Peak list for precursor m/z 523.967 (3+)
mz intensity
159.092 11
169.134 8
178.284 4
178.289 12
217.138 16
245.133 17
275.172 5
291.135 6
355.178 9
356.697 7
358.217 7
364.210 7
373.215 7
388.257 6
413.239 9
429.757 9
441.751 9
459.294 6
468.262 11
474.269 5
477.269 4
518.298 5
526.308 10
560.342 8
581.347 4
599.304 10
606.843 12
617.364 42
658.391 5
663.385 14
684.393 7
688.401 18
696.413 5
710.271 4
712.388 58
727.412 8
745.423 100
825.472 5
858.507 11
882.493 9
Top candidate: LMLPAWLGAGTALQK
Confidence: secure
Not ruled out: -
Backbone bonds with an ion: 11 of 14
From protein: Phosphoenolpyruvate carboxylase (ppc, Q8X743)
Observed mass: 1568.879 Da
Stretches of unproven order: L1-M2, P4-A5, Q14-K15
Annotated peaks:
y2+: 275.172
y3+: 388.257
y4+: 459.294
y5+: 560.342
y6+: 617.364
y7+: 688.401
y8+: 745.423
y8++: 373.215
y9+: 858.507
y9++: 429.757
y12++: 606.843
y13++: 663.385
b2+: 245.133
b3+: 358.217
b5+: 526.308
b6+: 712.388
b7+: 825.472
b8+: 882.493
y8-H2O+: 727.412
y8-H2O++: 364.210
a2+: 217.138
a6+: 684.393
int PAW: 355.178
int LPAW: 468.262
immonium W: 159.092

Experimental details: Species sampled: Escherichia coli. Conditions of this sample: fraction: peptide SEC fraction 10. The proteins had been digested by trypsin. Run on Orbitrap Fusion Lumos, fragmented with HCD.